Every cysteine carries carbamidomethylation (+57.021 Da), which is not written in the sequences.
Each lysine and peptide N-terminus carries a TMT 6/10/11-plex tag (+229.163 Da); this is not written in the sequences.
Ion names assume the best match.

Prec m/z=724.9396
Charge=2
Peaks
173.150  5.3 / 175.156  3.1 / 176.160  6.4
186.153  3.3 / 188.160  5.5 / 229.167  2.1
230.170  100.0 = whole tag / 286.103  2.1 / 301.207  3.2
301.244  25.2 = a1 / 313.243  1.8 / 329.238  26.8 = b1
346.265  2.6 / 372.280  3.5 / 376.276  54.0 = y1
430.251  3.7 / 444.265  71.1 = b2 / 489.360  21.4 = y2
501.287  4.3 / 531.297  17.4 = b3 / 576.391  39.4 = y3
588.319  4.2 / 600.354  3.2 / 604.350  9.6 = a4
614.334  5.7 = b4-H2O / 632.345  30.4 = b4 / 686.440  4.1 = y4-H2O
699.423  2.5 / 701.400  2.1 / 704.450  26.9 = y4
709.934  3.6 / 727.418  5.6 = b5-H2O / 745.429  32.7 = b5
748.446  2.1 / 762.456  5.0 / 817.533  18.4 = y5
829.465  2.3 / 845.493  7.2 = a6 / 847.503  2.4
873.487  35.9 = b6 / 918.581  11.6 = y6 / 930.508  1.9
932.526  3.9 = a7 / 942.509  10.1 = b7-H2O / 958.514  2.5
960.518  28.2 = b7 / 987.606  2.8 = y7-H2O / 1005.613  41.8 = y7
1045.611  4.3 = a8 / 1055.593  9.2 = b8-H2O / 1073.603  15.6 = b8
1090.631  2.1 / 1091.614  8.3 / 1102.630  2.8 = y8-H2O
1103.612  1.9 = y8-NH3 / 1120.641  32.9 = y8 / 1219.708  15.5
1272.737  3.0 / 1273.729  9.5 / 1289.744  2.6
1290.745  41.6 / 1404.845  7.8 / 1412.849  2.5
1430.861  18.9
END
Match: VDSTLQSLK (near certain)
Chemical formula: C58[13C]8H115N13[15N]2O20; Explained intensity: 79%; Bond coverage: 8 of 8; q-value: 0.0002; Taxon: Staphylococcus aureus; Neutral mass: 1447.865 Da; Residues the ladder does not order: none

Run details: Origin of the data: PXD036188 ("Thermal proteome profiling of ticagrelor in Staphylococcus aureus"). The sample was prepared from Staphylococcus aureus. The sample: tmt mix: ticagrelor doses and temperatures (2D thermal proteome profiling). The peptides come from proteins digested with trypsin. Instrument for these spectra: Q Exactive.